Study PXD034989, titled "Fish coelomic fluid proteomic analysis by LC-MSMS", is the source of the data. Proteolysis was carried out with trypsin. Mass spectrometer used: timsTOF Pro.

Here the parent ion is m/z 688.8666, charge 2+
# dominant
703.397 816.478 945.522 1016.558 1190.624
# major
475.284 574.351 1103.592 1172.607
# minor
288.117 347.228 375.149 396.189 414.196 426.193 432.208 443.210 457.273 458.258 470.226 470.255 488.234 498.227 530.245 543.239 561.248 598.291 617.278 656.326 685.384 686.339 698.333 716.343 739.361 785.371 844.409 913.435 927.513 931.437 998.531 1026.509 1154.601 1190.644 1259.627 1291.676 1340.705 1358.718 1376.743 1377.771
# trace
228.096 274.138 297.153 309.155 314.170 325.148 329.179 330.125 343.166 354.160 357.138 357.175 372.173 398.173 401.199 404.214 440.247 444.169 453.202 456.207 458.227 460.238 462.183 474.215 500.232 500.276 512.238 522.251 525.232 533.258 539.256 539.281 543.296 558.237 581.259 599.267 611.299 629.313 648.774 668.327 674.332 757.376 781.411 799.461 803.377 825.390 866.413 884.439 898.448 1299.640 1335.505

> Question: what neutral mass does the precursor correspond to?
From (m/z − 1.00728) × 2 we get 1375.719 Da.

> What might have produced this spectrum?
SVSSAEIEVQSIK
How sure: near certain, 99%
Runners-up: none

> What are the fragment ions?
m/z 347.228: y3
m/z 475.284: y4
m/z 574.351: y5
m/z 703.397: y6
m/z 816.478: y7
m/z 945.522: y8
m/z 1016.558: y9
m/z 1103.592: y10
m/z 1190.624: y11
m/z 274.138: b3
m/z 432.208: b5
m/z 561.248: b6
m/z 674.332: b7
m/z 803.377: b8
m/z 457.273: y4-18
m/z 458.258: y4-17
m/z 685.384: y6-18
m/z 799.461: y7-17
m/z 927.513: y8-18
m/z 500.276: y9-17^2+
m/z 543.296: y10-18^2+
m/z 1172.607: y11-18
m/z 414.196: b5-18
m/z 543.239: b6-18
m/z 656.326: b7-18
m/z 785.371: b8-18
m/z 884.439: b9-18
m/z 404.214: a5
m/z 533.258: a6
m/z 288.117: internal SAE
m/z 314.170: internal AEI
m/z 329.179: internal QSI
m/z 357.175: internal EVQ
m/z 372.173: internal EIE
m/z 375.149: internal SSAE
m/z 401.199: internal SAEI
m/z 443.210: internal AEIE

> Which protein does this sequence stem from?
Inter-alpha-trypsin inhibitor heavy chain H3 (LOC113055109, A0A6P6KX48, Carassius auratus), residues 46 to 58 (other genes whose proteins hold it: 1).